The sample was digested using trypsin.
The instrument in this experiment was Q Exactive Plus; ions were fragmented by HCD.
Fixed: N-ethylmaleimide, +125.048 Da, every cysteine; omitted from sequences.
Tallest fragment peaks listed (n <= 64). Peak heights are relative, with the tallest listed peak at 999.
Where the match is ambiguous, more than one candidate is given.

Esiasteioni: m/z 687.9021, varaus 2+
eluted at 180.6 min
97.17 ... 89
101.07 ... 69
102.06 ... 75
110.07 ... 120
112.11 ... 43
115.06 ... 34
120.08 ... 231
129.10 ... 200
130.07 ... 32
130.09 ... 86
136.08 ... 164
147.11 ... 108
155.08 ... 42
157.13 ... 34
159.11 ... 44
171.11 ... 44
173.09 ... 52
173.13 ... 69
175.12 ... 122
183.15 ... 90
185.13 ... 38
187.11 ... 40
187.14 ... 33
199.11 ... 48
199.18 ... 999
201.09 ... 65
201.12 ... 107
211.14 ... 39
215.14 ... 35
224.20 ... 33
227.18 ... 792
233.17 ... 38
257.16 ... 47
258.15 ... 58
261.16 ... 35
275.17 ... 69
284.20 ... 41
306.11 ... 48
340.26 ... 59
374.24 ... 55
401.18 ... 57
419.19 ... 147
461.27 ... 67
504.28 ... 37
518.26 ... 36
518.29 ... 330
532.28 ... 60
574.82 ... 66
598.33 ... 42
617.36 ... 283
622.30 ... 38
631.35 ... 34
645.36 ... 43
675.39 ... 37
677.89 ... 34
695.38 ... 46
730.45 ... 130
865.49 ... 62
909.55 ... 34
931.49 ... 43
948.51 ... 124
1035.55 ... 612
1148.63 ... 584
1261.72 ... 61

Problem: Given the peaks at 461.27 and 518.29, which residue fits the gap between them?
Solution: Gap 57.02: glycine (G), residue mass 57.02.

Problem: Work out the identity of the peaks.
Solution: 147.11 (y1 +K), 275.17 (y2 +Q), 374.24 (y3 +V), 461.27 (y4 +S), 518.29 (y5 +G), 617.36 (y6 +V), 730.45 (y7 +I), 948.51 (y8 +W(diox)), 1035.55 (y9 +S), 1148.63 (y10 +I), 574.82 (y10++), 1261.72 (y11 +I), 227.18 (b2 +II), 340.26 (b3 +I), 645.36 (b5 +SW(diox)), 129.10 (y1-H2O), 130.09 (y1-NH3), 257.16 (y2-H2O), 258.15 (y2-NH3), 931.49 (y8-NH3), 199.18 (a2), 159.11 (int(SV-CO)), 173.13 (int(IS-CO)), 187.11 (int(SV)), 201.12 (int(IS)), 306.11 (int(SW(diox))), 401.18 (int(ISW(diox)-H2O)), 419.19 (int(ISW(diox))), 518.26 (int(SW(diox)IV)), 532.28 (int(IISW(diox))), 101.07 (imm(Q))

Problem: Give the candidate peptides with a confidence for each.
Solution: IIISW(diox)IVGSVQK
Reliability: 90%

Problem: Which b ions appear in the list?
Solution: b2, b3 and b5.

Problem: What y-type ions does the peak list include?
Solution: y1, y2, y3, y4, y5, y6, y7, y8, y9, y10 and y11.

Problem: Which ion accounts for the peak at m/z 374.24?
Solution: m/z 374.24: y3, the last 3 residues (VQK), charge 1+.